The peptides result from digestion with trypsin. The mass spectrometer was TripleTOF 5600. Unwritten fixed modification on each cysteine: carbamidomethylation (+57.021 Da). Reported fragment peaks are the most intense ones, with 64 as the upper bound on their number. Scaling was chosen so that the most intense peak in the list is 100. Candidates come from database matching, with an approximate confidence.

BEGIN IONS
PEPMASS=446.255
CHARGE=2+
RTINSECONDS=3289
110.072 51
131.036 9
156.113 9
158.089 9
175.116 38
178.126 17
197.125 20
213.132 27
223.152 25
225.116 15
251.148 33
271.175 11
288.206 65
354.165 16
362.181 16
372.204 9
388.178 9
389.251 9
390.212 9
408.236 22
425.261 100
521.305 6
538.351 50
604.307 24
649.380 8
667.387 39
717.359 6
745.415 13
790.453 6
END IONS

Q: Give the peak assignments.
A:
mz,ion
175.116,y1 +R
288.206,y2 +L
425.261,y3 +H
667.387,y5 +EI
354.165,b3 +[-17.0265]-QLE
604.307,b5 +IH
158.089,y1-NH3
271.175,y2-NH3
408.236,y3-NH3
649.380,y5-H2O
197.125,a2
251.148,internal IH
110.072,H immonium

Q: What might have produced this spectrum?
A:
#1 [-17.0265]-QLEIHLR | 99%

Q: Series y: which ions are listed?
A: y1, y2, y3 and y5.

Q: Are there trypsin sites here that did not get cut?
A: No missed cleavages.

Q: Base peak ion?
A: The peak at m/z 425.261 is assigned to y3, which represents the last 3 residues (HLR), charge 1+.